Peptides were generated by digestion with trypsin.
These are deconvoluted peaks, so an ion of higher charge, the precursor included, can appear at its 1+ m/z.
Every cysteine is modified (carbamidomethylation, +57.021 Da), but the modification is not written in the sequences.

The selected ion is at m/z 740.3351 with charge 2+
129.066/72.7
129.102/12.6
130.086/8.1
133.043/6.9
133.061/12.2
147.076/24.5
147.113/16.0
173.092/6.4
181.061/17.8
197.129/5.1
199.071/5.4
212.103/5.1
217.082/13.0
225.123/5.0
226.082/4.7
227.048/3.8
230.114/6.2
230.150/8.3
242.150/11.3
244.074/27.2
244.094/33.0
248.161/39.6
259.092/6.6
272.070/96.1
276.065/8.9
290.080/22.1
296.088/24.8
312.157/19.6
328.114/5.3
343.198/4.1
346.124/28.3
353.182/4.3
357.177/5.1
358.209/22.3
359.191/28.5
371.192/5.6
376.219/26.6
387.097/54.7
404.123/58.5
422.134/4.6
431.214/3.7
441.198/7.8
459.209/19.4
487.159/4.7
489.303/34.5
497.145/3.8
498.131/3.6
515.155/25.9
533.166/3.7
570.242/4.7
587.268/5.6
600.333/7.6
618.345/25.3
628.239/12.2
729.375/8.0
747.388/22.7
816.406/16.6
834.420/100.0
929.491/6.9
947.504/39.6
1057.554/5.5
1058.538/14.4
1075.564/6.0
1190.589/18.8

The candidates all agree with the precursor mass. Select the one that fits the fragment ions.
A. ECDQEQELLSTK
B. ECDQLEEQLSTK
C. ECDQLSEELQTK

The peptide is ECDQLSEELQTK (C). Totals of matched b and y ions: 7 for A, 8 for B and 12 for C.

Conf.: confident
Matched peaks:
| m/z | ion |
|---|---|
| 129.102 | y_1-H2O |
| 130.086 | y_1-NH3 |
| 133.043 | imm. C(cam) |
| 147.113 | y_1 |
| 199.071 | internal SE-H2O |
| 212.103 | internal QT-H2O |
| 217.082 | internal SE |
| 230.114 | internal QT |
| 230.150 | y_2-H2O |
| 242.150 | internal QL |
| 244.094 | internal DQ |
| 248.161 | y_2 |
| 259.092 | internal EE |
| 272.070 | b_2-H2O |
| 276.065 | internal CD |
| 290.080 | b_2 |
| 328.114 | internal SEE-H2O |
| 343.198 | internal LQT |
| 346.124 | internal SEE |
| 353.182 | internal ELQ-H2O |
| 357.177 | internal DQL |
| 358.209 | y_3-H2O |
| 359.191 | y_3-NH3 |
| 371.192 | internal ELQ |
| 376.219 | y_3 |
| 387.097 | b_3-H2O |
| 404.123 | internal CDQ |
| 459.209 | internal LSEE |
| 489.303 | y_4 |
| 515.155 | b_4-H2O |
| 533.166 | b_4 |
| 600.333 | y_5-H2O |
| 618.345 | y_5 |
| 628.239 | b_5-H2O |
| 729.375 | y_6-H2O |
| 747.388 | y_6 |
| 816.406 | y_7-H2O |
| 834.420 | y_7 |
| 929.491 | y_8-H2O |
| 947.504 | y_8 |
| 1057.554 | y_9-H2O |
| 1058.538 | y_9-NH3 |
| 1075.564 | y_9 |
| 1190.589 | y_10 |